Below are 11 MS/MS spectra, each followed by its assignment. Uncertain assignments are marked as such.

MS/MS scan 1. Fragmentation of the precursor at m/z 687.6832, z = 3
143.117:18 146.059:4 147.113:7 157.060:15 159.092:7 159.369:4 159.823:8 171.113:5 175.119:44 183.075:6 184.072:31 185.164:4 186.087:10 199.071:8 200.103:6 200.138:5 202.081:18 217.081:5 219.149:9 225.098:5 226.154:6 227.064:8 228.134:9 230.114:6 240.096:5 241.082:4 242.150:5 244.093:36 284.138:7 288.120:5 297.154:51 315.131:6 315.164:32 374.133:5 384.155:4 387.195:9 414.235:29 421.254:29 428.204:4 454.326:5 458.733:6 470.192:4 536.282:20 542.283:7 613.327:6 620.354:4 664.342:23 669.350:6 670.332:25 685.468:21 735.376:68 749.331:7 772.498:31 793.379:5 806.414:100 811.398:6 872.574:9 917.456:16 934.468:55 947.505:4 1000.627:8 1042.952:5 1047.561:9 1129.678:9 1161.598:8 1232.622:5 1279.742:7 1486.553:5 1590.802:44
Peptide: [Carbamidomethyl]-GSLVQASEANLQAAQDFVR
Certainty: leaning, 70%
Other candidates: anything else [doubtful, 30%]
Annotated peaks: y(1) 175.12, y(3) 421.25, y(4) 536.28, y(5) 664.34, y(6) 735.38, y(7) 806.41, y(8) 934.47, y(9) 1047.56, y(10) 1161.60, y(11) 1232.62, b(2) 202.08, b(3) 315.16, b(4) 414.24, b(5) 542.28, b(6) 613.33, y(8)-NH3 917.46, y(8)-H2O++ 458.73, b(2)-H2O 184.07, b(3)-H2O 297.15, b(8)-H2O 811.40, AN internal 186.09, SE-H2O internal 199.07, QA internal 200.10, VQ-CO internal 200.14, SE internal 217.08, VQ internal 228.13, LQ internal 242.15, QD internal 244.09, ASE internal 288.12, EAN internal 315.13

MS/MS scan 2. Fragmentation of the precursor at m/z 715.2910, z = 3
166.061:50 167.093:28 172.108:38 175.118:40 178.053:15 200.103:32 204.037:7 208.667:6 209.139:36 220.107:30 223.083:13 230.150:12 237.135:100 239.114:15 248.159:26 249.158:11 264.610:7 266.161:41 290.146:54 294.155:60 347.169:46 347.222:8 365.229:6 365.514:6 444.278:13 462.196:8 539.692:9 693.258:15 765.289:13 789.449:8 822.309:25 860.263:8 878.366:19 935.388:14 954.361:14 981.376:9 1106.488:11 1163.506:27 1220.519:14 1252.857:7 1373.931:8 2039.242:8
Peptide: VHTEC[Carbamidomethyl]C[Carbamidomethyl]HGDLLEC[Carbamidomethyl]AD[Carbamidomethyl]DR
Certainty: tentative, 40%
Other candidates: VHTEC[Carbamidomethyl]C[Carbamidomethyl]HGDLLEC[Carbamidomethyl]ADD[Carbamidomethyl]R [doubtful, 30%]; anything else [doubtful, 30%]
Annotated peaks for the first candidate: y(1) 175.12, y(2) 290.15, y(3) 462.20, y(5) 693.26, y(6) 822.31, y(7) 935.39, y(9) 1163.51, y(10) 1220.52, y(15)++ 954.36, b(2) 237.14, b(8) 981.38, b(9)-H2O++ 539.69, a(2) 209.14

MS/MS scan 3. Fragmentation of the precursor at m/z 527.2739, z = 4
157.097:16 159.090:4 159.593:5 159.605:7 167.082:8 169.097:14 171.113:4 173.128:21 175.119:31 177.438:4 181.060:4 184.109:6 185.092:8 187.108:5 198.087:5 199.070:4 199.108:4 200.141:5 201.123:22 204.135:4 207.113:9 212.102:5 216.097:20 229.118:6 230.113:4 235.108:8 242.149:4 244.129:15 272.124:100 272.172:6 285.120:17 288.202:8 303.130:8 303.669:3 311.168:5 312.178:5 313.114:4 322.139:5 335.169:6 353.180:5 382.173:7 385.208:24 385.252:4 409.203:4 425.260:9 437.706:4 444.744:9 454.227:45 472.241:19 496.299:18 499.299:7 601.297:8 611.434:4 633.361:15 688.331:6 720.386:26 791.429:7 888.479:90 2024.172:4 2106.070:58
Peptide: [Carbamidomethyl]-VDLSFSPSQSLPASHAHLR
Certainty: fairly confident, 85%
Other candidates: anything else [doubtful, 15%]
Bond coverage: 12 of 18
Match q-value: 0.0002
Order not fixed by the main ion series: F5-L11
Annotated peaks: y(1) 175.12, y(2) 288.20, y(3) 425.26, y(4) 496.30, y(5) 633.36, y(6) 720.39, y(7) 791.43, y(8) 888.48, y(8)++ 444.74, b(1) 157.10, b(2) 272.12, b(3) 385.21, b(4) 472.24, b(4)-H2O 454.23, b(5)-H2O 601.30, b(6)-H2O 688.33, a(2) 244.13, precursor 2106.07, SP-H2O internal 167.08, PA internal 169.10, LS-CO internal 173.13, SP internal 185.09, SQ-H2O internal 198.09, LS internal 201.12, SF-CO internal 207.11, SQ internal 216.10, DL internal 229.12, SF internal 235.11, SQS-H2O internal 285.12, SQS internal 303.13, SFS internal 322.14

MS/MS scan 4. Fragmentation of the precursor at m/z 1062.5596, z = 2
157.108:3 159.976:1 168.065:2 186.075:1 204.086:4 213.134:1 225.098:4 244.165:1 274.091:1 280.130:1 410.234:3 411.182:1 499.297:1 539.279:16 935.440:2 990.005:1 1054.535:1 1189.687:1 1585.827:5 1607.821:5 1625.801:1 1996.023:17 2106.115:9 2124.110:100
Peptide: RTVAAPSVFIFPPSDEQLK plus a sodium ion in place of a proton (+21.982 Da), site not determined
Certainty: tentative, 40%
Other candidates: anything else [tentative, 60%]
Annotated peaks: y(4) 539.28, y(8) 935.44, y(14) 1625.80, b(5) 499.30, b(15) 1585.83, y(14)-H2O 1607.82, precursor 2124.11

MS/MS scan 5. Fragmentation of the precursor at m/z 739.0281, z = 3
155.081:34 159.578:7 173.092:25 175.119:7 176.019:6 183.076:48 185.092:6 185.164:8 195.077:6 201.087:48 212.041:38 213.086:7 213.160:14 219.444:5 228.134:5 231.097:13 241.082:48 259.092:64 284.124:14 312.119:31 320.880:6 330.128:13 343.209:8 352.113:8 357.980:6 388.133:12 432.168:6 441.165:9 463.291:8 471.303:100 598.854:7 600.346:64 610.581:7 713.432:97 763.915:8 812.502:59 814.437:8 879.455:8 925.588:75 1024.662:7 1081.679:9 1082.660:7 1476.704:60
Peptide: EAEEETTNDN[Deamidated]GVLVLEPARK
Certainty: fairly confident, 90%
Other candidates: none in contention
Bond coverage: 12 of 19
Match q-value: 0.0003
Order not fixed by the main ion series: E1-A2, T7-D9, P17-K20
Annotated peaks: y(4) 471.30, y(5) 600.35, y(6) 713.43, y(7) 812.50, y(8) 925.59, y(8)++ 463.29, y(9) 1024.66, y(10) 1081.68, y(11)++ 598.85, y(14)++ 763.92, y(15)++ 814.44, b(2) 201.09, b(3) 330.13, b(2)-H2O 183.08, b(3)-H2O 312.12, b(4)-H2O 441.17, a(2) 173.09, VL-CO internal 185.16, ET-H2O internal 213.09, VL internal 213.16, ET internal 231.10, EE-H2O internal 241.08, EE internal 259.09, EEE internal 388.13

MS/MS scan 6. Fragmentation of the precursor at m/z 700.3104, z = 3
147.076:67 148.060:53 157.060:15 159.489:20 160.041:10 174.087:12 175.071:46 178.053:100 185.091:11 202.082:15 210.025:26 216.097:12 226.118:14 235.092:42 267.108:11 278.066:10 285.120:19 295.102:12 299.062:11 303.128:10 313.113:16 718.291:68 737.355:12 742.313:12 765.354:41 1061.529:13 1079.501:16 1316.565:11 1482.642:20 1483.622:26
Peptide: SSQGGSLPSEEKGHPQEESE
Certainty: fairly confident, 90%
Other candidates: none in contention
Bond coverage: 6 of 19
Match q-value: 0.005
Order not fixed by the main ion series: G4-L7, P8-H14, P15-E18
Annotated peaks: y(1) 148.06, y(2) 235.09, y(6) 718.29, y(13) 1482.64, b(2) 175.07, b(3) 303.13, b(2)-H2O 157.06, b(3)-H2O 285.12, a(2) 147.08, PS internal 185.09, GGS internal 202.08, SQ internal 216.10, PQ internal 226.12

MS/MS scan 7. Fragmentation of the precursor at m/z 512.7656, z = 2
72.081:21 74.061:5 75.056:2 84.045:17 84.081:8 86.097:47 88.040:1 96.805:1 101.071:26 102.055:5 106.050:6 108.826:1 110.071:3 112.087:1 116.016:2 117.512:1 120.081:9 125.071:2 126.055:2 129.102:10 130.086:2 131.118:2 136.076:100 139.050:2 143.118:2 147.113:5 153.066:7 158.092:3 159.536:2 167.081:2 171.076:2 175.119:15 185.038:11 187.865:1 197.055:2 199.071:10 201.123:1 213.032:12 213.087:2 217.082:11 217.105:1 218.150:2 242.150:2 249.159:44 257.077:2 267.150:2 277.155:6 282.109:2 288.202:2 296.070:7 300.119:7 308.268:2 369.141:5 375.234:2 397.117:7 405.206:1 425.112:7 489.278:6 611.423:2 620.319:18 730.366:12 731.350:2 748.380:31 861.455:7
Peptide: YLQMNSLR
Certainty: confident, 99%
Other candidates: none in contention
Bond coverage: 7 of 7
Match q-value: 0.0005
Order not fixed by the main ion series: none
Annotated peaks: y(1) 175.12, y(2) 288.20, y(3) 375.23, y(4) 489.28, y(5) 620.32, y(6) 748.38, y(7) 861.46, b(2) 277.16, b(3) 405.21, y(1)-NH3 158.09, y(6)-H2O 730.37, y(6)-NH3 731.35, a(2) 249.16, SL internal 201.12, LQ internal 242.15, immonium Q-NH3 84.05, immonium L/I 86.10, immonium Q 101.07, immonium R-NH3 112.09, immonium Y 136.08

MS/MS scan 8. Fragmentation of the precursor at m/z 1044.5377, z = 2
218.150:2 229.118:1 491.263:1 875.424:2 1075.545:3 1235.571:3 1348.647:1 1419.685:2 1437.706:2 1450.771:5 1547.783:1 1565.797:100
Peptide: DLLFRDDTVC[Carbamidomethyl]LAKLHDR with an M+1 precursor
Certainty: fairly confident, 90%
Other candidates: none in contention
Bond coverage: 7 of 16
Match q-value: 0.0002
Order not fixed by the main ion series: D1-L2, L3-D7, T8-V9, L14-R17
Annotated peaks: b(2) 229.12, b(7) 875.42, b(9) 1075.55, b(10) 1235.57, b(11) 1348.65, b(12) 1419.69, b(13) 1547.78

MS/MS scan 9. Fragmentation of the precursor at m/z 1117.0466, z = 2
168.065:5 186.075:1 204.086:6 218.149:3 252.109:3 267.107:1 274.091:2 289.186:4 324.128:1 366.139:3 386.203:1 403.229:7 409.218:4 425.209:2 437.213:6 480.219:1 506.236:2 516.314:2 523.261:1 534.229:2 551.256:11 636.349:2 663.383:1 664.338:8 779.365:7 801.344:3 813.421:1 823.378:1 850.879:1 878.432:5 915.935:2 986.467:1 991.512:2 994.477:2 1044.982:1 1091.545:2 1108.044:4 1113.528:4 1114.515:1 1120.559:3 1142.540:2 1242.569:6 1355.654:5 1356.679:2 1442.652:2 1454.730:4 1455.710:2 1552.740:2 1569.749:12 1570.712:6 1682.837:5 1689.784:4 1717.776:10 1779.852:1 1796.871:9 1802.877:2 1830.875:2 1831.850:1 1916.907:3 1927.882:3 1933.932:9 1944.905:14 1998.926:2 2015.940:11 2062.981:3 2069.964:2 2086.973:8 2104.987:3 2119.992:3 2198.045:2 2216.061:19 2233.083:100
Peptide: LGEHNIDVLEGNEQFINAAK with a sodium ion in place of a proton (+21.982 Da) (unlocalised)
Certainty: fairly confident, 90%
Other candidates: none in contention
Annotated peaks: y(2) 218.15, y(3) 289.19, y(4) 403.23, y(5) 516.31, y(6) 663.38, y(10) 1113.53, y(11) 1242.57, y(12) 1355.65, y(13) 1454.73, y(14) 1569.75, y(15) 1682.84, y(16) 1796.87, y(17) 1933.93, y(18) 2062.98, y(19) 2119.99, b(4) 437.21, b(5) 551.26, b(6) 664.34, b(7) 779.37, b(8) 878.43, b(9) 991.51, b(10) 1120.56, b(13) 1442.65, b(14) 1570.71, b(15) 1717.78, b(16) 1830.88, b(16)++ 915.94, b(17) 1944.91, b(18) 2015.94, b(19) 2086.97, y(4)-NH3 386.20, y(14)-NH3 1552.74, y(16)-NH3 1779.85, y(17)-NH3 1916.91, b(5)-NH3 534.23, b(15)-NH3++ 850.88, b(17)-NH3 1927.88, b(18)-NH3 1998.93, b(19)-NH3 2069.96, a(4) 409.22, a(5) 523.26, a(6) 636.35, a(15) 1689.78, precursor-H2O++ 1108.04, precursor 2233.08, HN internal 252.11, EH internal 267.11, GEH internal 324.13, HNID internal 480.22

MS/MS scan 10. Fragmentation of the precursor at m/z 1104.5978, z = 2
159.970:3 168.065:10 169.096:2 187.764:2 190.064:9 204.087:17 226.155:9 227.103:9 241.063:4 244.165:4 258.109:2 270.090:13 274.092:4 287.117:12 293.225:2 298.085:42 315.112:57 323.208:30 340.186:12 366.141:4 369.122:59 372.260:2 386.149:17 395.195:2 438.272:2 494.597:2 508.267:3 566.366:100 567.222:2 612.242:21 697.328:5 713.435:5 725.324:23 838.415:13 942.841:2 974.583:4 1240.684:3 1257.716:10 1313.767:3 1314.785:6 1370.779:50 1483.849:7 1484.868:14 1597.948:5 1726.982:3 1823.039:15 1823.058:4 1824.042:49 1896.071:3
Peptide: [Carbamidomethyl]-C[Carbamidomethyl]PAPELLGGPSVFLFPPKPK
Certainty: tentative, 60%
Other candidates: anything else [tentative, 40%]
Annotated peaks: y(2) 244.17, y(3) 372.26, y(5) 566.37, y(6) 713.44, y(12) 1313.77, y(13) 1370.78, y(14) 1483.85, y(17) 1823.04, b(2) 315.11, b(3) 386.15, b(5) 612.24, b(6) 725.32, b(7) 838.42, y(2)-H2O 226.16, a(1) 190.06, a(2) 287.12, PA internal 169.10, PE internal 227.10, PPK internal 323.21, PEL internal 340.19, PAPE internal 395.20

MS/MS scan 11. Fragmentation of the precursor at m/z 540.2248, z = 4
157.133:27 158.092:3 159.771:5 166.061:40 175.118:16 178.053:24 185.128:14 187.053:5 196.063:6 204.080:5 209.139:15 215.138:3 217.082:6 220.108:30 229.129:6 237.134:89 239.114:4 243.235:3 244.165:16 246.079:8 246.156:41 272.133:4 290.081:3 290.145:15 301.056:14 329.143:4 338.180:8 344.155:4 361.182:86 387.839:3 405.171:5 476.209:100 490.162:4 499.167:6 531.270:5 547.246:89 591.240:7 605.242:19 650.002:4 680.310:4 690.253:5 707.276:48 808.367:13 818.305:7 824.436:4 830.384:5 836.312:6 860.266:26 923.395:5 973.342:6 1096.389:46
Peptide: VHTEC[Carbamidomethyl]C[Carbamidomethyl]HGDLLEC[Carbamidomethyl]ADDRA
Certainty: confident, 99%
Other candidates: none in contention
Bond coverage: 10 of 17
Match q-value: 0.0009
Order not fixed by the main ion series: V1-H2, E4-D9, R17-A18
Annotated peaks: y(2) 246.16, y(3) 361.18, y(4) 476.21, y(5) 547.25, y(6) 707.28, y(7) 836.31, b(2) 237.13, b(3) 338.18, b(9) 1096.39, b(10)++ 605.24, y(2)-NH3 229.13, y(3)-NH3 344.16, y(6)-NH3 690.25, y(7)-H2O 818.31, a(2) 209.14, HT internal 239.11, DR internal 272.13, EC[Carbamidomethyl] internal 290.08

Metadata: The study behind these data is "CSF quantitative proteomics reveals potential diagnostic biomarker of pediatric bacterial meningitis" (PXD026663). organism=Homo sapiens. The enzyme used for digestion was trypsin. The mass spectrometer used for acquisition was Q Exactive. Multiply charged fragments may be listed at their singly charged m/z, since the data were charge-deconvoluted.